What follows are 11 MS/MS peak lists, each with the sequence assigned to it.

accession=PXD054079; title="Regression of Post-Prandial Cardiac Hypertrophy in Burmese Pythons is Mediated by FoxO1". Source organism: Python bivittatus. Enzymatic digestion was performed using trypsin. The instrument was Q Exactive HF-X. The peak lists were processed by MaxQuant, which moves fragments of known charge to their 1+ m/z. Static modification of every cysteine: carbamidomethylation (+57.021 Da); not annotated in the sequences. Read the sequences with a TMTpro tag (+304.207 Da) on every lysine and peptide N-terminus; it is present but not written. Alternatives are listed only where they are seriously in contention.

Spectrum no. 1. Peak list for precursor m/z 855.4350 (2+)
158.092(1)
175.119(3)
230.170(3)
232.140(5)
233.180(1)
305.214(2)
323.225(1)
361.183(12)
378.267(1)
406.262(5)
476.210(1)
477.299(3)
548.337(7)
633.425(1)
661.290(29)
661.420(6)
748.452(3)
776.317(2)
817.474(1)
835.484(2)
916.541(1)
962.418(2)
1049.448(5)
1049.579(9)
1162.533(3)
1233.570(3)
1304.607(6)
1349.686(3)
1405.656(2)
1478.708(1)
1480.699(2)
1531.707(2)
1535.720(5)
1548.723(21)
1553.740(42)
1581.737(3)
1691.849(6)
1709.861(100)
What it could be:
* TAALSSVDGQDEGR - 99%
Mass error: +0.1 ppm
Share of listed intensity explained: 71%
Bonds covered: 12 of 13
Organism: Python bivittatus
Ions assigned:
158.092(1) "y1-NH3"
175.119(3) "y1"
230.170(3) "none"
232.140(5) "y2"
233.180(1) "none"
305.214(2) "whole tag"
323.225(1) "none"
361.183(12) "y3"
378.267(1) "a1"
406.262(5) "b1"
476.210(1) "y4"
477.299(3) "b2"
548.337(7) "b3"
633.425(1) "a4"
661.290(29) "y6"
661.420(6) "b4"
748.452(3) "b5"
776.317(2) "y7"
817.474(1) "b6-H2O"
835.484(2) "b6"
916.541(1) "b7-H2O"
962.418(2) "y9"
1049.448(5) "y10"
1049.579(9) "b8"
1162.533(3) "y11"
1233.570(3) "y12"
1304.607(6) "y13"
1349.686(3) "b11"
1405.656(2) "none"
1478.708(1) "none"
1480.699(2) "none"
1531.707(2) "none"
1535.720(5) "none"
1548.723(21) "none"
1553.740(42) "none"
1581.737(3) "none"
1691.849(6) "none"
1709.861(100) "precursor"

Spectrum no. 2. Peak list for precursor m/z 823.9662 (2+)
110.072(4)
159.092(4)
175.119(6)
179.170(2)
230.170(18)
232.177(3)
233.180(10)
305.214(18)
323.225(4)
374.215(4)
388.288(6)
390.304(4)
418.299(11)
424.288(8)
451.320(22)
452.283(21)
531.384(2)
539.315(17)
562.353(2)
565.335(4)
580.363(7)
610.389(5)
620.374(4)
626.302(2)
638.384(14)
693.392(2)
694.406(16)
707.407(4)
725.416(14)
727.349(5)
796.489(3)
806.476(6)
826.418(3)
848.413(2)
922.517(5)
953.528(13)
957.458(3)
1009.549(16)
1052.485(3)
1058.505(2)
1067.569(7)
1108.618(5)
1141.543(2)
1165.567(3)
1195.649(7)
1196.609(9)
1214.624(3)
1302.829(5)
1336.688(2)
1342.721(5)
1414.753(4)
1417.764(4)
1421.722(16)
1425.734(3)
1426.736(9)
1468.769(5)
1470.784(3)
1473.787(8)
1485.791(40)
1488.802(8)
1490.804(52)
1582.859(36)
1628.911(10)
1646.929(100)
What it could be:
* FSVSVENEK - 99%
Mass error: +0.4 ppm
Share of listed intensity explained: 50%
Bonds covered: 7 of 8
Organism: Python bivittatus
Ions assigned:
110.072(4) "none"
159.092(4) "none"
175.119(6) "none"
179.170(2) "none"
230.170(18) "none"
232.177(3) "none"
233.180(10) "none"
305.214(18) "whole tag"
323.225(4) "none"
374.215(4) "none"
388.288(6) "none"
390.304(4) "none"
418.299(11) "none"
424.288(8) "a1"
451.320(22) "y1"
452.283(21) "b1"
531.384(2) "none"
539.315(17) "b2"
562.353(2) "y2-H2O"
565.335(4) "none"
580.363(7) "y2"
610.389(5) "a3"
620.374(4) "b3-H2O"
626.302(2) "none"
638.384(14) "b3"
693.392(2) "none"
694.406(16) "y3"
707.407(4) "b4-H2O"
725.416(14) "b4"
727.349(5) "none"
796.489(3) "none"
806.476(6) "b5-H2O"
826.418(3) "none"
848.413(2) "none"
922.517(5) "y5"
953.528(13) "b6"
957.458(3) "none"
1009.549(16) "y6"
1052.485(3) "none"
1058.505(2) "none"
1067.569(7) "b7"
1108.618(5) "y7"
1141.543(2) "none"
1165.567(3) "none"
1195.649(7) "y8"
1196.609(9) "b8"
1214.624(3) "none"
1302.829(5) "none"
1336.688(2) "none"
1342.721(5) "none"
1414.753(4) "none"
1417.764(4) "none"
1421.722(16) "none"
1425.734(3) "none"
1426.736(9) "none"
1468.769(5) "none"
1470.784(3) "none"
1473.787(8) "none"
1485.791(40) "none"
1488.802(8) "none"
1490.804(52) "none"
1582.859(36) "none"
1628.911(10) "none"
1646.929(100) "precursor"

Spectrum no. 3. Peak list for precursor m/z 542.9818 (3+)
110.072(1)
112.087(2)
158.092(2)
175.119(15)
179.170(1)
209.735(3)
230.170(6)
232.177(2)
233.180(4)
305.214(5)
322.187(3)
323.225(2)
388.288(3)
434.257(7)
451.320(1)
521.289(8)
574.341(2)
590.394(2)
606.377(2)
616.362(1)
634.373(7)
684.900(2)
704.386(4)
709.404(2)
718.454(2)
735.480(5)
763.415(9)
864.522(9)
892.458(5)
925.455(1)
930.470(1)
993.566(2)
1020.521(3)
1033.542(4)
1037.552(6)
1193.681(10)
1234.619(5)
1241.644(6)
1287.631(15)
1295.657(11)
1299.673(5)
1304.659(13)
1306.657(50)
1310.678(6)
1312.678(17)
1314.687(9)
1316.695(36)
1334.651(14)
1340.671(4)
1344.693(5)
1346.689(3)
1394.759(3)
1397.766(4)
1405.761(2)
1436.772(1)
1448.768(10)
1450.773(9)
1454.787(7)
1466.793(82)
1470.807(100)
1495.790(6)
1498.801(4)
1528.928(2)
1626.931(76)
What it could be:
* ESLEEQKR - 90%
Mass error: +0.1 ppm
Share of listed intensity explained: 26%
Bonds covered: 7 of 7
Organism: Python bivittatus
Ions assigned:
110.072(1) "none"
112.087(2) "Imm-R-NH3"
158.092(2) "y1-NH3"
175.119(15) "y1"
179.170(1) "none"
209.735(3) "none"
230.170(6) "none"
232.177(2) "none"
233.180(4) "none"
305.214(5) "whole tag"
322.187(3) "none"
323.225(2) "none"
388.288(3) "none"
434.257(7) "b1"
451.320(1) "none"
521.289(8) "b2"
574.341(2) "none"
590.394(2) "y2-NH3"
606.377(2) "a3"
616.362(1) "b3-H2O"
634.373(7) "b3"
684.900(2) "none"
704.386(4) "none"
709.404(2) "none"
718.454(2) "y3-NH3"
735.480(5) "y3"
763.415(9) "b4"
864.522(9) "y4"
892.458(5) "b5"
925.455(1) "none"
930.470(1) "none"
993.566(2) "y5"
1020.521(3) "b6"
1033.542(4) "none"
1037.552(6) "none"
1193.681(10) "y7"
1234.619(5) "none"
1241.644(6) "none"
1287.631(15) "none"
1295.657(11) "none"
1299.673(5) "none"
1304.659(13) "none"
1306.657(50) "none"
1310.678(6) "none"
1312.678(17) "none"
1314.687(9) "none"
1316.695(36) "none"
1334.651(14) "none"
1340.671(4) "none"
1344.693(5) "none"
1346.689(3) "none"
1394.759(3) "none"
1397.766(4) "none"
1405.761(2) "none"
1436.772(1) "none"
1448.768(10) "none"
1450.773(9) "none"
1454.787(7) "none"
1466.793(82) "none"
1470.807(100) "none"
1495.790(6) "none"
1498.801(4) "none"
1528.928(2) "none"
1626.931(76) "precursor"

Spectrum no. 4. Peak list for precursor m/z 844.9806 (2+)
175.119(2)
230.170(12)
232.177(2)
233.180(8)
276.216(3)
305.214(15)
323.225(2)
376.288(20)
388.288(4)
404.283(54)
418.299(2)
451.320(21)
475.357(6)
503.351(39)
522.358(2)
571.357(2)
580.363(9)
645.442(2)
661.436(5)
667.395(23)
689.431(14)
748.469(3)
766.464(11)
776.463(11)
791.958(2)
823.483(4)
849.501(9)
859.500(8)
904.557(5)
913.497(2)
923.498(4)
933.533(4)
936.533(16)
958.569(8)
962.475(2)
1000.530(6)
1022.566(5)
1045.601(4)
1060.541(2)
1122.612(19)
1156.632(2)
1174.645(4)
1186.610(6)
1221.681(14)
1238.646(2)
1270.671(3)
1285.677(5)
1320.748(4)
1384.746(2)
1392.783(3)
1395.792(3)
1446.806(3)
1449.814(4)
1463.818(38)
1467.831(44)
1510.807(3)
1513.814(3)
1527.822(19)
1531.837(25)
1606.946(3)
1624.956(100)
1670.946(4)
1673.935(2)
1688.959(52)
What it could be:
* VVWSM[+15.9949]VSEK - 99%
Mass error: +0.1 ppm
Share of listed intensity explained: 55%
Bonds covered: 8 of 8
Organism: Python bivittatus
Ions assigned:
175.119(2) "none"
230.170(12) "none"
232.177(2) "none"
233.180(8) "none"
276.216(3) "none"
305.214(15) "whole tag"
323.225(2) "none"
376.288(20) "a1"
388.288(4) "none"
404.283(54) "b1"
418.299(2) "none"
451.320(21) "y1"
475.357(6) "a2"
503.351(39) "b2"
522.358(2) "none"
571.357(2) "none"
580.363(9) "y2"
645.442(2) "none"
661.436(5) "a3"
667.395(23) "y3"
689.431(14) "b3"
748.469(3) "a4"
766.464(11) "y4"
776.463(11) "b4"
791.958(2) "none"
823.483(4) "none"
849.501(9) "y5-CH4SO"
859.500(8) "b5-CH4SO"
904.557(5) "none"
913.497(2) "y5"
923.498(4) "b5"
933.533(4) "none"
936.533(16) "y6-CH4SO"
958.569(8) "b6-CH4SO"
962.475(2) "none"
1000.530(6) "y6"
1022.566(5) "b6"
1045.601(4) "b7-CH4SO"
1060.541(2) "none"
1122.612(19) "y7-CH4SO"
1156.632(2) "none"
1174.645(4) "b8-CH4SO"
1186.610(6) "y7"
1221.681(14) "y8-CH4SO"
1238.646(2) "b8"
1270.671(3) "none"
1285.677(5) "y8"
1320.748(4) "none"
1384.746(2) "none"
1392.783(3) "none"
1395.792(3) "none"
1446.806(3) "none"
1449.814(4) "none"
1463.818(38) "none"
1467.831(44) "none"
1510.807(3) "none"
1513.814(3) "none"
1527.822(19) "none"
1531.837(25) "none"
1606.946(3) "none"
1624.956(100) "none"
1670.946(4) "none"
1673.935(2) "none"
1688.959(52) "precursor"

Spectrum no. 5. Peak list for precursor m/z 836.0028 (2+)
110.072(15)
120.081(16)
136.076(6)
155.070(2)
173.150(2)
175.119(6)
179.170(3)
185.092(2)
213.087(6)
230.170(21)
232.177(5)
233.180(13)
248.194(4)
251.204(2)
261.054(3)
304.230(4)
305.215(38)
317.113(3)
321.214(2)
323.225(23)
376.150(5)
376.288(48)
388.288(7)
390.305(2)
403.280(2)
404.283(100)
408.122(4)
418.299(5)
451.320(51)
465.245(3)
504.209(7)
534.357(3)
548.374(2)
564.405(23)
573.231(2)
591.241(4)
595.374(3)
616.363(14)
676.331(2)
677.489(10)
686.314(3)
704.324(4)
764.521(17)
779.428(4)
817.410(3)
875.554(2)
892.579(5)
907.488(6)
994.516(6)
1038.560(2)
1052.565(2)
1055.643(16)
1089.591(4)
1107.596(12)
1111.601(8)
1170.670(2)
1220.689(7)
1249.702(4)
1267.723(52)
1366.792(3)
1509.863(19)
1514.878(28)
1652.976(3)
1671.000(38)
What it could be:
* VPDYQSLLK - 99%
Mass error: +0.6 ppm
Share of listed intensity explained: 68%
Bonds covered: 8 of 8
Organism: Python bivittatus
Ions assigned:
110.072(15) "none"
120.081(16) "none"
136.076(6) "Imm-Y"
155.070(2) "none"
173.150(2) "none"
175.119(6) "none"
179.170(3) "none"
185.092(2) "internal-PD-CO"
213.087(6) "internal-PD"
230.170(21) "none"
232.177(5) "none"
233.180(13) "none"
248.194(4) "none"
251.204(2) "none"
261.054(3) "none"
304.230(4) "none"
305.215(38) "whole tag"
317.113(3) "none"
321.214(2) "none"
323.225(23) "none"
376.150(5) "internal-PDY"
376.288(48) "a1"
388.288(7) "none"
390.305(2) "none"
403.280(2) "none"
404.283(100) "b1"
408.122(4) "none"
418.299(5) "none"
451.320(51) "y1"
465.245(3) "none"
504.209(7) "internal-PDYQ"
534.357(3) "none"
548.374(2) "none"
564.405(23) "y2"
573.231(2) "none"
591.241(4) "internal-PDYQS"
595.374(3) "none"
616.363(14) "b3"
676.331(2) "none"
677.489(10) "y3"
686.314(3) "none"
704.324(4) "internal-PDYQSL"
764.521(17) "y4"
779.428(4) "b4"
817.410(3) "none"
875.554(2) "y5-NH3"
892.579(5) "y5"
907.488(6) "b5"
994.516(6) "b6"
1038.560(2) "none"
1052.565(2) "none"
1055.643(16) "y6"
1089.591(4) "b7-H2O"
1107.596(12) "b7"
1111.601(8) "none"
1170.670(2) "y7"
1220.689(7) "b8"
1249.702(4) "y8-H2O"
1267.723(52) "y8"
1366.792(3) "none"
1509.863(19) "none"
1514.878(28) "none"
1652.976(3) "none"
1671.000(38) "precursor"

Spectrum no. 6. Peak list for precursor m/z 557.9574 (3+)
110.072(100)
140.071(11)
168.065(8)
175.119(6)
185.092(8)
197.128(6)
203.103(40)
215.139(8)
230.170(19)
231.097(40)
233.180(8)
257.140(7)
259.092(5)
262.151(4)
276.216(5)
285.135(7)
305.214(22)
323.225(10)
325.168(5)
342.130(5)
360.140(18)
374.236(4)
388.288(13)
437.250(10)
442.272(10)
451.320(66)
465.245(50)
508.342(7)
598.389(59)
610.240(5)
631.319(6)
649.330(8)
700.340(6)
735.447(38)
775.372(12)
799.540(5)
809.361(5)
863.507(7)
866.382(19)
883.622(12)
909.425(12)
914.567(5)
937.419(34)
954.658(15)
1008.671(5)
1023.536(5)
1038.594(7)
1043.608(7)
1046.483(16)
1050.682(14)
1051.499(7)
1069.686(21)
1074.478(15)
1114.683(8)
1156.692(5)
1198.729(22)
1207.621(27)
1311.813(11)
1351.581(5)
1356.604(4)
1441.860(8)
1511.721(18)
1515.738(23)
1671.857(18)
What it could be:
* CPSCGAHFK - 99%
Mass error: -0.9 ppm
Share of listed intensity explained: 54%
Bonds covered: 7 of 8
Organism: Python bivittatus
Ions assigned:
110.072(100) "Imm-H"
140.071(11) "none"
168.065(8) "none"
175.119(6) "none"
185.092(8) "internal-PS"
197.128(6) "none"
203.103(40) "none"
215.139(8) "none"
230.170(19) "none"
231.097(40) "none"
233.180(8) "none"
257.140(7) "internal-HF-CO"
259.092(5) "none"
262.151(4) "none"
276.216(5) "none"
285.135(7) "internal-HF"
305.214(22) "whole tag"
323.225(10) "none"
325.168(5) "none"
342.130(5) "none"
360.140(18) "none"
374.236(4) "none"
388.288(13) "none"
437.250(10) "a1"
442.272(10) "none"
451.320(66) "y1"
465.245(50) "b1"
508.342(7) "none"
598.389(59) "y2"
610.240(5) "internal-PSCGAH"
631.319(6) "b3-H2O"
649.330(8) "b3"
700.340(6) "none"
735.447(38) "y3"
775.372(12) "none"
799.540(5) "none"
809.361(5) "b4"
863.507(7) "y5"
866.382(19) "b5"
883.622(12) "none"
909.425(12) "a6"
914.567(5) "none"
937.419(34) "b6"
954.658(15) "none"
1008.671(5) "none"
1023.536(5) "y6"
1038.594(7) "none"
1043.608(7) "none"
1046.483(16) "a7"
1050.682(14) "none"
1051.499(7) "none"
1069.686(21) "none"
1074.478(15) "b7"
1114.683(8) "none"
1156.692(5) "none"
1198.729(22) "none"
1207.621(27) "y8"
1311.813(11) "none"
1351.581(5) "none"
1356.604(4) "none"
1441.860(8) "none"
1511.721(18) "none"
1515.738(23) "none"
1671.857(18) "precursor"

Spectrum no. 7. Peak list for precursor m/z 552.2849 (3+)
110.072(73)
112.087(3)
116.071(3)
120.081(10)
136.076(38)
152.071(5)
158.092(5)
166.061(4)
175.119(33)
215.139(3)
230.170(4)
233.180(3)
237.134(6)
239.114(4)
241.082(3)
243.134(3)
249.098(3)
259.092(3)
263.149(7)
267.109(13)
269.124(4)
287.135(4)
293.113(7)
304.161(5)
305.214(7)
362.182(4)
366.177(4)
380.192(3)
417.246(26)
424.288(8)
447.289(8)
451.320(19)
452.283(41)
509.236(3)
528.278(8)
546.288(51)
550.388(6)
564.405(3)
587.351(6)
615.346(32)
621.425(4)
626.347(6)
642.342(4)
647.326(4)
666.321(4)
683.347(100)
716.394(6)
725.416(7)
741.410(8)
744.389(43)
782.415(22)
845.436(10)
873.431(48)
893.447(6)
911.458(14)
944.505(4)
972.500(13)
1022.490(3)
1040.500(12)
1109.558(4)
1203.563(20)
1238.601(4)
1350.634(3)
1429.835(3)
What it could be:
* FYEEVHELER - 99%
Mass error: +0.3 ppm
Share of listed intensity explained: 87%
Bonds covered: 9 of 9
Organism: Python bivittatus
Ions assigned:
110.072(73) "Imm-H"
112.087(3) "Imm-R-NH3"
116.071(3) "none"
120.081(10) "Imm-F"
136.076(38) "Imm-Y"
152.071(5) "none"
158.092(5) "y1-NH3"
166.061(4) "none"
175.119(33) "y1"
215.139(3) "internal-EL-CO"
230.170(4) "none"
233.180(3) "none"
237.134(6) "internal-VH"
239.114(4) "internal-HE-CO"
241.082(3) "internal-EE-H2O"
243.134(3) "internal-EL"
249.098(3) "internal-HE-H2O"
259.092(3) "internal-EE"
263.149(7) "none"
267.109(13) "internal-HE"
269.124(4) "none"
287.135(4) "y2-NH3"
293.113(7) "internal-YE"
304.161(5) "y2"
305.214(7) "whole tag"
362.182(4) "internal-HEL-H2O"
366.177(4) "internal-EVH"
380.192(3) "internal-HEL"
417.246(26) "y3"
424.288(8) "a1"
447.289(8) "none"
451.320(19) "none"
452.283(41) "b1"
509.236(3) "internal-HELE"
528.278(8) "y4-H2O"
546.288(51) "y4"
550.388(6) "none"
564.405(3) "none"
587.351(6) "a2"
615.346(32) "b2"
621.425(4) "none"
626.347(6) "none"
642.342(4) "none"
647.326(4) "none"
666.321(4) "y5-NH3"
683.347(100) "y5"
716.394(6) "a3"
725.416(7) "none"
741.410(8) "none"
744.389(43) "b3"
782.415(22) "y6"
845.436(10) "a4"
873.431(48) "b4"
893.447(6) "y7-H2O"
911.458(14) "y7"
944.505(4) "a5"
972.500(13) "b5"
1022.490(3) "y8-H2O"
1040.500(12) "y8"
1109.558(4) "b6"
1203.563(20) "y9"
1238.601(4) "b7"
1350.634(3) "none"
1429.835(3) "none"

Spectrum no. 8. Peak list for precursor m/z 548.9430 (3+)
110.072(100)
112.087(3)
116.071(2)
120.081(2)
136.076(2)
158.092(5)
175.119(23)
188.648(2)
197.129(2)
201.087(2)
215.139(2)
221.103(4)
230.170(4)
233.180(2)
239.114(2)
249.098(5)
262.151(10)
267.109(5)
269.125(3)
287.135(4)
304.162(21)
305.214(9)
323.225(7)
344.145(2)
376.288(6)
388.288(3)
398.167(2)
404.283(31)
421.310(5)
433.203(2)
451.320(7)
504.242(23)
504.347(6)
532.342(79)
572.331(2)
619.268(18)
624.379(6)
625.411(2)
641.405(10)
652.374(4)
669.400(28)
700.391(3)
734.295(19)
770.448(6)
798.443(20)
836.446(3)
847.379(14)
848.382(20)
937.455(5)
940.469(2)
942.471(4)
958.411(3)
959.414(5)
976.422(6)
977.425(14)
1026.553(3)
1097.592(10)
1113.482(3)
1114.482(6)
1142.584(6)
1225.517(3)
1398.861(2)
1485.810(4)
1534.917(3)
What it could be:
* VQHELDDAEER - 99%
Mass error: -0.2 ppm
Share of listed intensity explained: 74%
Bonds covered: 10 of 10
Organism: Python bivittatus
Ions assigned:
110.072(100) "Imm-H"
112.087(3) "Imm-R-NH3"
116.071(2) "none"
120.081(2) "none"
136.076(2) "none"
158.092(5) "y1-NH3"
175.119(23) "y1"
188.648(2) "none"
197.129(2) "none"
201.087(2) "internal-AE"
215.139(2) "none"
221.103(4) "none"
230.170(4) "none"
233.180(2) "none"
239.114(2) "internal-HE-CO"
249.098(5) "internal-HE-H2O"
262.151(10) "none"
267.109(5) "internal-HE"
269.125(3) "none"
287.135(4) "y2-NH3"
304.162(21) "y2"
305.214(9) "whole tag"
323.225(7) "none"
344.145(2) "internal-LDD"
376.288(6) "a1"
388.288(3) "none"
398.167(2) "none"
404.283(31) "b1"
421.310(5) "none"
433.203(2) "y3"
451.320(7) "none"
504.242(23) "y4"
504.347(6) "a2"
532.342(79) "b2"
572.331(2) "none"
619.268(18) "y5"
624.379(6) "none"
625.411(2) "none"
641.405(10) "a3"
652.374(4) "b3-NH3"
669.400(28) "b3"
700.391(3) "none"
734.295(19) "y6"
770.448(6) "a4"
798.443(20) "b4"
836.446(3) "none"
847.379(14) "y7"
848.382(20) "none"
937.455(5) "none"
940.469(2) "none"
942.471(4) "none"
958.411(3) "y8-H2O"
959.414(5) "none"
976.422(6) "y8"
977.425(14) "none"
1026.553(3) "b6"
1097.592(10) "none"
1113.482(3) "y9"
1114.482(6) "none"
1142.584(6) "none"
1225.517(3) "none"
1398.861(2) "none"
1485.810(4) "none"
1534.917(3) "none"

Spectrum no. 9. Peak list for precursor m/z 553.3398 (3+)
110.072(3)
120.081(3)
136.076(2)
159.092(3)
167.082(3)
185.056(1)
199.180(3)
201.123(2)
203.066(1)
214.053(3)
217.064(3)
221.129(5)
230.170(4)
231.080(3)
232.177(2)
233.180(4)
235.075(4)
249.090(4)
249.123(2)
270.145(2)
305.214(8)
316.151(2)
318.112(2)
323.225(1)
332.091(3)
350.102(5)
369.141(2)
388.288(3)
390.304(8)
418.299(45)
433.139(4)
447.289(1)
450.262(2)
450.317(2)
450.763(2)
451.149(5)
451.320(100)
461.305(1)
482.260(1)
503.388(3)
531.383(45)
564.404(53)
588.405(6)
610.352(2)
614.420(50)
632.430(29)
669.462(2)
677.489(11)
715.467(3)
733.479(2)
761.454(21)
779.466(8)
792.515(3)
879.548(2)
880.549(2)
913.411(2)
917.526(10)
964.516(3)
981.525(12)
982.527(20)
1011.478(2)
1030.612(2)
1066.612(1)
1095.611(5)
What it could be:
* IITM[+15.9949]SDLIK - 99%
Mass error: -0.3 ppm
Share of listed intensity explained: 81%
Bonds covered: 8 of 8
Organism: Python bivittatus
Ions assigned:
110.072(3) "none"
120.081(3) "none"
136.076(2) "none"
159.092(3) "none"
167.082(3) "none"
185.056(1) "internal-SD-H2O"
199.180(3) "none"
201.123(2) "none"
203.066(1) "internal-SD"
214.053(3) "none"
217.064(3) "internal-M[+15.9949]S-H2O"
221.129(5) "none"
230.170(4) "none"
231.080(3) "internal-TM[+15.9949]-H2O"
232.177(2) "none"
233.180(4) "none"
235.075(4) "internal-M[+15.9949]S"
249.090(4) "internal-TM[+15.9949]"
249.123(2) "none"
270.145(2) "none"
305.214(8) "whole tag"
316.151(2) "internal-SDL"
318.112(2) "none"
323.225(1) "none"
332.091(3) "internal-M[+15.9949]SD-H2O"
350.102(5) "internal-M[+15.9949]SD"
369.141(2) "none"
388.288(3) "none"
390.304(8) "a1"
418.299(45) "b1"
433.139(4) "none"
447.289(1) "none"
450.262(2) "none"
450.317(2) "none"
450.763(2) "none"
451.149(5) "internal-TM[+15.9949]SD"
451.320(100) "y1"
461.305(1) "none"
482.260(1) "none"
503.388(3) "a2"
531.383(45) "b2"
564.404(53) "y2"
588.405(6) "none"
610.352(2) "none"
614.420(50) "b3-H2O"
632.430(29) "b3"
669.462(2) "none"
677.489(11) "y3"
715.467(3) "b4-CH4SO"
733.479(2) "none"
761.454(21) "b4-H2O"
779.466(8) "b4"
792.515(3) "y4"
879.548(2) "y5"
880.549(2) "y5 isotope"
913.411(2) "none"
917.526(10) "b6-CH4SO"
964.516(3) "none"
981.525(12) "b6"
982.527(20) "none"
1011.478(2) "none"
1030.612(2) "b7-CH4SO"
1066.612(1) "none"
1095.611(5) "none"

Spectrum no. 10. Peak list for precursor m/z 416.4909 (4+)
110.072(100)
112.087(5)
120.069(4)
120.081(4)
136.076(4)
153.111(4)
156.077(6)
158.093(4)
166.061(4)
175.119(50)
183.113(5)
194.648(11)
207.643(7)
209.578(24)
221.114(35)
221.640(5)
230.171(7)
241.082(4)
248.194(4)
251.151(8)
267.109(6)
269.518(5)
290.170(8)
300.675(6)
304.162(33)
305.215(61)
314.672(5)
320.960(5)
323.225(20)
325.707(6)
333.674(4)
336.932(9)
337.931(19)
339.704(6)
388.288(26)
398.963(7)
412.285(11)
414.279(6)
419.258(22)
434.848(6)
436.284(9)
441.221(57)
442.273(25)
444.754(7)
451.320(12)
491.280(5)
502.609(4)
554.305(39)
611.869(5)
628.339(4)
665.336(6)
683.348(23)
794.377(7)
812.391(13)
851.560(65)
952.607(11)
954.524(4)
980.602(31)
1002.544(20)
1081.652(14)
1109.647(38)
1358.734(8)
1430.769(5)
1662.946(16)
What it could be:
* NKEELHER - 99%
Mass error: -0.1 ppm
Share of listed intensity explained: 65%
Bonds covered: 7 of 7
Organism: Python bivittatus
Ions assigned:
110.072(100) "Imm-H"
112.087(5) "Imm-R-NH3"
120.069(4) "none"
120.081(4) "none"
136.076(4) "none"
153.111(4) "none"
156.077(6) "none"
158.093(4) "y1-NH3"
166.061(4) "none"
175.119(50) "y1"
183.113(5) "none"
194.648(11) "none"
207.643(7) "none"
209.578(24) "none"
221.114(35) "y3++"
221.640(5) "none"
230.171(7) "none"
241.082(4) "none"
248.194(4) "none"
251.151(8) "internal-LH"
267.109(6) "internal-HE"
269.518(5) "none"
290.170(8) "none"
300.675(6) "none"
304.162(33) "y2"
305.215(61) "whole tag"
314.672(5) "none"
320.960(5) "none"
323.225(20) "none"
325.707(6) "none"
333.674(4) "none"
336.932(9) "none"
337.931(19) "none"
339.704(6) "none"
388.288(26) "none"
398.963(7) "none"
412.285(11) "none"
414.279(6) "none"
419.258(22) "b1"
434.848(6) "none"
436.284(9) "none"
441.221(57) "y3"
442.273(25) "none"
444.754(7) "none"
451.320(12) "none"
491.280(5) "none"
502.609(4) "none"
554.305(39) "y4"
611.869(5) "b5++"
628.339(4) "none"
665.336(6) "y5-H2O"
683.348(23) "y5"
794.377(7) "y6-H2O"
812.391(13) "y6"
851.560(65) "b2"
952.607(11) "a3"
954.524(4) "none"
980.602(31) "b3"
1002.544(20) "none"
1081.652(14) "a4"
1109.647(38) "b4"
1358.734(8) "none"
1430.769(5) "none"
1662.946(16) "precursor"

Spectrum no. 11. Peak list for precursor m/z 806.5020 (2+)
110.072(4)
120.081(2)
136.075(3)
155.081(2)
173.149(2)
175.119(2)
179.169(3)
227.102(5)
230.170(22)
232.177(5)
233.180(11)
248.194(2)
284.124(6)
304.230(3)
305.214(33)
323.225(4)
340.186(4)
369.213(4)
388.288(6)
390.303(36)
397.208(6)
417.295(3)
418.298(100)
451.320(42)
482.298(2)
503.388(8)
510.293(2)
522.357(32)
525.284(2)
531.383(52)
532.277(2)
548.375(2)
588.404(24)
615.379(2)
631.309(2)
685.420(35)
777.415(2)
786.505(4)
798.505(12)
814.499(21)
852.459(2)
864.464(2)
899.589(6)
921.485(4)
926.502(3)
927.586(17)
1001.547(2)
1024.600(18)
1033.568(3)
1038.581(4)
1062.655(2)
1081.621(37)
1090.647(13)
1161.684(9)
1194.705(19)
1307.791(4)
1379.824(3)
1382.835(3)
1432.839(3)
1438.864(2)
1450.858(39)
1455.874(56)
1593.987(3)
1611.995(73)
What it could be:
* LIGPEIYAK - 99%
Mass error: +0.1 ppm
Share of listed intensity explained: 74%
Bonds covered: 7 of 8
Organism: Python bivittatus
Ions assigned:
110.072(4) "none"
120.081(2) "none"
136.075(3) "Imm-Y"
155.081(2) "internal-GP"
173.149(2) "none"
175.119(2) "none"
179.169(3) "none"
227.102(5) "internal-PE"
230.170(22) "none"
232.177(5) "none"
233.180(11) "none"
248.194(2) "none"
284.124(6) "internal-GPE"
304.230(3) "none"
305.214(33) "whole tag"
323.225(4) "none"
340.186(4) "internal-PEI"
369.213(4) "none"
388.288(6) "none"
390.303(36) "a1"
397.208(6) "internal-IGPE"
417.295(3) "none"
418.298(100) "b1"
451.320(42) "y1"
482.298(2) "none"
503.388(8) "a2"
510.293(2) "none"
522.357(32) "y2"
525.284(2) "none"
531.383(52) "b2"
532.277(2) "none"
548.375(2) "none"
588.404(24) "b3"
615.379(2) "none"
631.309(2) "none"
685.420(35) "y3"
777.415(2) "none"
786.505(4) "a5"
798.505(12) "y4"
814.499(21) "b5"
852.459(2) "none"
864.464(2) "none"
899.589(6) "a6"
921.485(4) "none"
926.502(3) "none"
927.586(17) "b6"
1001.547(2) "none"
1024.600(18) "y6"
1033.568(3) "none"
1038.581(4) "none"
1062.655(2) "a7"
1081.621(37) "y7"
1090.647(13) "b7"
1161.684(9) "b8"
1194.705(19) "y8"
1307.791(4) "none"
1379.824(3) "none"
1382.835(3) "none"
1432.839(3) "none"
1438.864(2) "none"
1450.858(39) "none"
1455.874(56) "none"
1593.987(3) "none"
1611.995(73) "precursor"